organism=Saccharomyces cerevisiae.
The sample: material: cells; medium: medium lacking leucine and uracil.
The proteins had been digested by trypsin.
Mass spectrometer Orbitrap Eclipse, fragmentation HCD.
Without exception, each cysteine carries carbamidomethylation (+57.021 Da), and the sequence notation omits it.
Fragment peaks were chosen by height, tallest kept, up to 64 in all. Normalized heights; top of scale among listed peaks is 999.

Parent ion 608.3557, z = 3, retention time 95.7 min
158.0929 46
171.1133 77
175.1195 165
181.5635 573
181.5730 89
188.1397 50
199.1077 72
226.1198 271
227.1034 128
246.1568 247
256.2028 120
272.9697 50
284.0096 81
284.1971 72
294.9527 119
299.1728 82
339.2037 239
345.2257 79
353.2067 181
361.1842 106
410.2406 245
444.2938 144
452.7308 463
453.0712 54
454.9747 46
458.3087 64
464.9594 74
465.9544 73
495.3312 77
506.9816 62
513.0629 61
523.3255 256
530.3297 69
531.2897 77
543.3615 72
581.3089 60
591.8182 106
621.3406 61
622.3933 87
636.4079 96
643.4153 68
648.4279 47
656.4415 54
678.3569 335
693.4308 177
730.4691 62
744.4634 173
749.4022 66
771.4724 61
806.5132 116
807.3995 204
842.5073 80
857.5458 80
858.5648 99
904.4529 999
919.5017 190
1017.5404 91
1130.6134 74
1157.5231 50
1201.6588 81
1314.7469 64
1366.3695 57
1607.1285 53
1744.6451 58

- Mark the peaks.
  175.1195 -> y1 +R, 246.1568 -> y2 +A, 361.1842 -> y3 +D, 531.2897 -> y4 +K(+42.01), 678.3569 -> y5 +F, 807.3995 -> y6 +E, 904.4529 -> y7 +P, 452.7308 -> y7^2, 1017.5404 -> y8 +I, 1130.6134 -> y9 +I, 1201.6588 -> y10 +A, 1314.7469 -> y11 +L, 171.1133 -> b2 +GL, 284.1971 -> b3 +L, 622.3933 -> b6 +PQL, 693.4308 -> b7 +A, 806.5132 -> b8 +I, 158.0929 -> y1-NH3, 256.2028 -> a3, 199.1077 -> internal PE-CO, 226.1198 -> internal PQ, 227.1034 -> internal PE, 339.2037 -> internal LPQ, 410.2406 -> internal PQLA, 523.3255 -> internal PQLAI, 636.4079 -> internal PQLAII

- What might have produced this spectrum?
  GLLPQLAIIPEFK(+42.01)DAR
Estimated probability: 0.99

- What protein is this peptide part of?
  Quinidine resistance protein 3 (QDR3, P38227), residues 84 to 99.

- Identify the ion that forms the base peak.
  m/z 904.4529 corresponds to y7, i.e. the last 7 residues (PEFKDAR), charge 1+.